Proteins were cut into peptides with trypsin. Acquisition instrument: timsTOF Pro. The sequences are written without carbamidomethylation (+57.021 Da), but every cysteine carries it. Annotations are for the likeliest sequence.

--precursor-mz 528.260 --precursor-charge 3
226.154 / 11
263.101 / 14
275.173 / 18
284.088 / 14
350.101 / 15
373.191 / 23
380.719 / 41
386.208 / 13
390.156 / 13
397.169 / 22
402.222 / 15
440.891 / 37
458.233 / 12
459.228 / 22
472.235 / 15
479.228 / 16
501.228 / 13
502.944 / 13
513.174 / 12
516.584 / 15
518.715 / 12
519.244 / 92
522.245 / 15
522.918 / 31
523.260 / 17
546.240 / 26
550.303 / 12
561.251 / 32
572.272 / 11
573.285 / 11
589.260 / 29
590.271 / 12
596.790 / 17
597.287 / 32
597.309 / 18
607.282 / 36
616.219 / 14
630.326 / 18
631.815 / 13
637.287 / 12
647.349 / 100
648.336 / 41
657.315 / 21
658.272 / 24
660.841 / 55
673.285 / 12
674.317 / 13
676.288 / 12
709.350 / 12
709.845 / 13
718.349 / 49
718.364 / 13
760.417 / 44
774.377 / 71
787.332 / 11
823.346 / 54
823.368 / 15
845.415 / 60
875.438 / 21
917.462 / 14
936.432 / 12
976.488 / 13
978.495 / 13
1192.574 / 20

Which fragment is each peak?
275.173: y2+
519.244: y4+
647.349: y5+
760.417: y6+
380.719: y6++
875.438: y7+
976.488: y8+
1192.574: y10+
596.790: y10++
660.841: y11++
440.891: y11+++
718.349: y12++
263.101: b2+
607.282: b5+
823.346: b7+
936.432: b8+
590.271: b10++
386.208: y3-H2O+
501.228: y4-H2O+
709.350: y12-H2O++
709.845: y12-NH3++
373.191: b3-H2O+
589.260: b5-H2O+
522.245: prec-H2O+++

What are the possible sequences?
FDKSETDLKDEQK [firm]